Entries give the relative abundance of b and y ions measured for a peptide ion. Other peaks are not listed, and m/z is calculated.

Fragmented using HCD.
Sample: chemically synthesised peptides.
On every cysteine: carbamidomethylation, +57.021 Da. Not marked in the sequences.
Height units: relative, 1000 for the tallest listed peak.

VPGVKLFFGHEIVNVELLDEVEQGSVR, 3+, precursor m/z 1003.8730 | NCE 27
1018.480;1000 = y9
883.485;741 = b16++
769.430;705 = b14++
1131.564;694 = y10
662.874;670 = b12++
1373.691;611 = y12
606.332;584 = b11++
712.408;533 = b13++
818.964;481 = b15++
675.342;480 = y6
940.027;416 = b17++
1244.648;398 = y11
996.569;387 = b18++
774.410;322 = y7
903.453;309 = y8
1586.802;272 = y14
175.119;231 = y1
546.299;219 = y5
418.241;193 = y4
197.128;184 = b2
1472.759;170 = y13
1054.083;170 = b19++
541.811;165 = b10++
1118.604;152 = b20++
353.218;148 = b4
254.150;127 = b3
361.219;79 = y3

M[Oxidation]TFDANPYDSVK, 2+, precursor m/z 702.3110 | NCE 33
708.356;1000 = y6
249.090;426 = b2
1008.463;355 = y9
1155.532;272 = y10
893.436;257 = y8
333.213;236 = y3
822.399;235 = y7
448.240;194 = y4
147.113;131 = y1
396.159;93 = b3
611.304;91 = y5
511.186;86 = b4
1256.579;62 = y11
246.181;52 = y2
696.266;25 = b6
354.682;21 = y6++
582.223;21 = b5

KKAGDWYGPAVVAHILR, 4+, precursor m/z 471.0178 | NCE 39
708.452;1000 = y6
609.383;859 = y5
175.119;496 = y1
538.346;451 = y4
129.102;429 = b2++
807.520;359 = y7
878.557;327 = y8
401.287;301 = y3
288.203;221 = y2
269.677;200 = y4++
325.875;174 = y9+++
354.729;170 = y6++
439.782;148 = y8++
686.362;145 = b6
305.195;137 = y5++
488.309;136 = y9++
404.264;133 = y7++
516.819;123 = y10++
500.283;98 = b5
257.197;84 = b2
335.171;60 = b9+++
1032.631;24 = y10
975.610;23 = y9
328.234;21 = b3
343.685;20 = b6++
250.645;19 = b5++
494.261;19 = b14+++
849.425;17 = b7

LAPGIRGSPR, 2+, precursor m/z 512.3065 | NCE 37
420.246;1000 = y8++
175.119;301 = y1
455.764;298 = y9++
416.225;220 = y4
185.128;149 = b2
839.485;122 = y8
272.172;75 = y2
752.441;40 = b8
359.204;33 = y3
608.388;31 = b6
371.720;26 = y7++
343.209;26 = y6++
742.432;21 = y7
286.667;21 = y5++
339.203;20 = b4

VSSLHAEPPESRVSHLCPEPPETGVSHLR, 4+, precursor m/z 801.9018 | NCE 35
546.793;1000 = y10++
1092.580;531 = y10
995.527;411 = y9
724.362;275 = b7
807.405;233 = b15++
498.267;228 = y9++
769.432;205 = y7
898.474;178 = y8
863.947;163 = b16++
175.119;147 = y1
524.283;128 = b5
595.320;118 = b6
943.963;110 = b17++
1318.675;107 = y12
668.384;96 = y6
629.644;95 = b17+++
1390.669;93 = b26++
512.294;57 = y4
1057.010;56 = b19++
1047.510;53 = b10
538.606;52 = b15+++
864.928;46 = y15++
705.009;43 = b19+++
737.360;40 = b20+++
738.876;39 = b14++
821.415;36 = b8
865.415;32 = b24+++
611.362;31 = y5
187.108;28 = b2
576.301;26 = b16+++

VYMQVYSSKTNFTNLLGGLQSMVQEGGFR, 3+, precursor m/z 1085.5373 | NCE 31
1365.658;1000 = y13
1010.472;742 = y9
1138.531;572 = y10
263.139;525 = b2
693.331;454 = y6
436.230;400 = y4
522.238;375 = b4
792.400;375 = y7
923.440;337 = y8
1308.636;305 = y12
621.307;283 = b5
1478.742;279 = y14
565.273;253 = y5
175.119;174 = y1
1251.615;161 = y11
888.935;158 = b15++
394.180;131 = b3
1301.620;94 = b11
784.370;80 = b6
379.209;80 = y3
1317.653;67 = y24++
775.371;56 = b13++
1591.826;44 = y15
322.187;42 = y2
1705.869;32 = y16
651.313;32 = b11++
945.477;32 = b16++
1166.586;30 = b21++

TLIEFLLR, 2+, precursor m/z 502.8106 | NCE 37
790.482;1000 = y6
677.398;712 = y5
215.139;537 = b2
548.355;521 = y4
175.119;248 = y1
401.287;83 = y3
288.203;70 = y2
903.566;34 = y7
328.223;20 = b3
457.266;10 = b4